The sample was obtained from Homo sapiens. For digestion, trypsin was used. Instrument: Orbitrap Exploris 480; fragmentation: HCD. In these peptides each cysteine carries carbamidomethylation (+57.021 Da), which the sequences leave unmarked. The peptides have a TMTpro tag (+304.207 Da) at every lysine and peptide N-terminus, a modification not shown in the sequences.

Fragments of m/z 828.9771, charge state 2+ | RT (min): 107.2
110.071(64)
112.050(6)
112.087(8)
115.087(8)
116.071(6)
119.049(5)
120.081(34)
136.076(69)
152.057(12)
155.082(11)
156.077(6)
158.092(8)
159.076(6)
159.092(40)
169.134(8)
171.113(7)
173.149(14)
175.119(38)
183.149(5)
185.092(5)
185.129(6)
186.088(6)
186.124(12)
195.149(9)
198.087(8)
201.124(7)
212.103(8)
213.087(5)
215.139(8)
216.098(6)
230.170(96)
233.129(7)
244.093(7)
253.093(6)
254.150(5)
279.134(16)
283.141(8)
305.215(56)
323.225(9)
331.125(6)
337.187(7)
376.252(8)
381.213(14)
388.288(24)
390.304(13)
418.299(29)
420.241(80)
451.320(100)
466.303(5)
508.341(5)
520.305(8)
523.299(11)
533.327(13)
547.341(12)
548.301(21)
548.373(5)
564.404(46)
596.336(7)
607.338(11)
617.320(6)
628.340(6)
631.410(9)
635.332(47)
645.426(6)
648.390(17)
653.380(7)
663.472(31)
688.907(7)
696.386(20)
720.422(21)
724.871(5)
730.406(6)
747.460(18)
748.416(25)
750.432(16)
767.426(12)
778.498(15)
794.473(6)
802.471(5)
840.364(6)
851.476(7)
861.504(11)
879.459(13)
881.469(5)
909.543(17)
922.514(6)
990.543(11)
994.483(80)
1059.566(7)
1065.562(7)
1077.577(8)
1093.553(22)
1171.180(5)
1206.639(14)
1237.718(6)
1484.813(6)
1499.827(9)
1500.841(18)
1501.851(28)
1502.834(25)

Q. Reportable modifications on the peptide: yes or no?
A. No.

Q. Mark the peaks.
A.
- 451.320: y1
- 420.241: b1
- 994.483: b6
- 305.215: cleaved tag
- 635.332: b3
- 564.404: y2
- 663.472: y3
- 748.416: b4
- 1093.553: b7
- 720.422: a4
- 548.301: b2
- 909.543: y5
- 778.498: y4
- 1206.639: b8
- 879.459: b5
- 607.338: a3
- 520.305: a2
- 1065.562: a7
- 730.406: b4-H2O
- 617.320: b3-H2O
- 1237.718: y8

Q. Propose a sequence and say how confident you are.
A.
* DQSIMDVLK [0.99]
Probable second peptide in the scan: IETVNESWNALATPSDK, 3+, precursor 828.45. Ions: b2 547.341, b3 648.390, y3 653.380, b4 747.460, y4 750.432, y5 851.476, b5 861.504, y6 922.514, b6 990.543, b7 1077.577